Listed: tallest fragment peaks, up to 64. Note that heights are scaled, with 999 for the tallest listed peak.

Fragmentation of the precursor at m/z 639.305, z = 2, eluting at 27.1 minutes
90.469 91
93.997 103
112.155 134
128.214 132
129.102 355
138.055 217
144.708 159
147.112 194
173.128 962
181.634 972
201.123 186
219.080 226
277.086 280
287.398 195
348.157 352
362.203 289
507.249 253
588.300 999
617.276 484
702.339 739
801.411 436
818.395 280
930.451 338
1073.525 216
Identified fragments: 588.300 y5; 173.128 a2; 702.339 y6; 801.411 y7; 129.102 y1-H2O; 348.157 b3; 930.451 y8; 362.203 y3; 277.086 int. M(ox)E; 147.112 y1; 201.123 b2
Assignment: SIM(ox)EVNPETNK
Confidence in the match: confident, 99%
Chemical formula: C52H88N14O21S; Intensity explained: 60%; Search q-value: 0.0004; Measured neutral mass: 1276.595 Da; Order not fixed by the main ion series: S1-I2, P7-E8, T9-N10

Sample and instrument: Organism(s): Arabidopsis thaliana. Sample details: genotype: DCS2 overexpression (YFP tag); treatment: immunoprecipitation bait DCS2 (YFP tag). Digestion of the proteins employed trypsin. Instrument: Orbitrap Fusion, HCD.